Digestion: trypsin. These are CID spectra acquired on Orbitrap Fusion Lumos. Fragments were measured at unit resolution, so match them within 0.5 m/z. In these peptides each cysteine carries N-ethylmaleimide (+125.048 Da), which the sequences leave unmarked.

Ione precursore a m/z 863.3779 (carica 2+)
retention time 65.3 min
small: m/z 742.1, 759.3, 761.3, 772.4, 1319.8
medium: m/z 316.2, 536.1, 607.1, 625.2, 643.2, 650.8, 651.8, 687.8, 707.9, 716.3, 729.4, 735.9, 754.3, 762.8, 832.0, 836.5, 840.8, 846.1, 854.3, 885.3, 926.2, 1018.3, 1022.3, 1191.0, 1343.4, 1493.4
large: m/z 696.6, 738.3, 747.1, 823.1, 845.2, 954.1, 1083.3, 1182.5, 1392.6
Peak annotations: 536.1 (y_4), 707.9 (y_6 +GD), 823.1 (y_7 +D), 954.1 (y_8 +M), 1083.3 (y_9 +E), 1182.5 (y_10 +V), 1392.6 (y_12 +PI), 696.6 (y_12(2+)), 1493.4 (y_13 +T), 747.1 (y_13(2+)), 643.2 (b_6), 772.4 (b_7 +E), 1018.3 (b_9 +MD), 687.8 (y_12-H2O(2+)), 738.3 (y_13-H2O(2+)), 316.2 (b_3-H2O), 625.2 (b_6-H2O), 754.3 (b_7-H2O), 885.3 (b_8-H2O), 854.3 (parent-H2O(2+))
Proposed peptides:
1. MTTPIVEMDGDEMTR (99%)
Mods: none
Mass error: -0.4 ppm
Share of listed intensity explained: 75%
Cleavages seen: 8 of 14
Precursor neutral mass: 1724.741 Da
Order not fixed by the main ion series: M1-T2, P4-I5, G10-D11, E12-R15